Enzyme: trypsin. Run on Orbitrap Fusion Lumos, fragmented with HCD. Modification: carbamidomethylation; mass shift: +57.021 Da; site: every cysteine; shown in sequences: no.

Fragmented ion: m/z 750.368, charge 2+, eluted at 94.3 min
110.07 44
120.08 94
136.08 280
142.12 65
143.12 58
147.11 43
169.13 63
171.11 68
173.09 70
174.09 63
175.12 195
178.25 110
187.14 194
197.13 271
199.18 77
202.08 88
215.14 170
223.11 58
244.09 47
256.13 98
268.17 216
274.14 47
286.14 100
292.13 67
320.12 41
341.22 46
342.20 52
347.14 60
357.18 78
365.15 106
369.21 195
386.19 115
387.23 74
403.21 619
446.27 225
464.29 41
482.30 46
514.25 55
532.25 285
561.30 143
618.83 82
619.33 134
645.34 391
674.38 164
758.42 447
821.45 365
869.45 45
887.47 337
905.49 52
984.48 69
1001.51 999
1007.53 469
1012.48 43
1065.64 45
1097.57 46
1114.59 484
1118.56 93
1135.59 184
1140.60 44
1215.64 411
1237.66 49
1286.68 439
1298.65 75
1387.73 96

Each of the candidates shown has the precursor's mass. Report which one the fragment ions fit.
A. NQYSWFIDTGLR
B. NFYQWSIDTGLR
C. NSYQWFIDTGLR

Which one? C, NSYQWFIDTGLR.

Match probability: 0.99
Matched peaks: 120.08 is immonium F; 136.08 is immonium Y; 174.09 is a2; 175.12 is y1; 202.08 is b2; 347.14 is b3-H2O; 365.15 is b3; 446.27 is y4; 561.30 is y5; 674.38 is y6; 821.45 is y7; 1007.53 is y8; 1118.56 is y9-NH3; 1135.59 is y9; 1298.65 is y10
Probably mixed in: LTATLNELLEPMR/2 at m/z 750.91, with 215.14 is b2; 387.23 is b4; 403.21 is y3; 532.25 is y4; 645.34 is y5; 758.42 is y6; 887.47 is y7; 1001.51 is y8; 1114.59 is y9; 1215.64 is y10; 1286.68 is y11; 1387.73 is y12